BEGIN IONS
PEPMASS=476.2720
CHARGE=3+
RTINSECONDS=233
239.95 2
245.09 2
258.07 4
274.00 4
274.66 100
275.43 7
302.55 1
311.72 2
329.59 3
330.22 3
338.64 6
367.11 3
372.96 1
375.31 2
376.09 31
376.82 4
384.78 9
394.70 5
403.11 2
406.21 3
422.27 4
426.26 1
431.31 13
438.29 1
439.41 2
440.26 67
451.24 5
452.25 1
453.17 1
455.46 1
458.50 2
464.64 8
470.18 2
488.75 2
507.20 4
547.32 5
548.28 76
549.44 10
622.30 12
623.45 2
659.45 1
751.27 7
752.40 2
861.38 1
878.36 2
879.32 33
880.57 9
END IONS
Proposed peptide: (itraq8)-TTDEQPK(itraq8), 0.99
Modifications: an iTRAQ 8-plex tag on the N-terminus and an iTRAQ 8-plex tag on K7
Theoretical neutral mass: 1425.7925 Da
Bond coverage: 6 of 6
From protein: Eukaryotic translation initiation factor 4B (TIF3, P34167)
Residues: 370-376
Peaks accounted for: 451.24 [y1 +K(itraq8)], 548.28 [y2 +P], 274.66 [y2^2], 338.64 [y3^2 +Q], 406.21 [b1 +(itraq8)-T], 507.20 [b2 +T], 622.30 [b3 +D], 751.27 [b4 +E], 376.09 [b4^2], 879.32 [b5 +Q], 440.26 [b5^2], 488.75 [b6^2 +P], 367.11 [b4-H2O^2], 431.31 [b5-H2O^2], 452.25 [y1 isotope], 549.44 [y2 isotope], 623.45 [b3 isotope], 752.40 [b4 isotope]

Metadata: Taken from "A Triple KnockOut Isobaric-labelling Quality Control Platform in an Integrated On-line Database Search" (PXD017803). Sample from Saccharomyces cerevisiae. The proteins underwent trypsin digestion. The fragments were produced by CID. Low-resolution MS/MS; allow 0.5 m/z on fragment masses.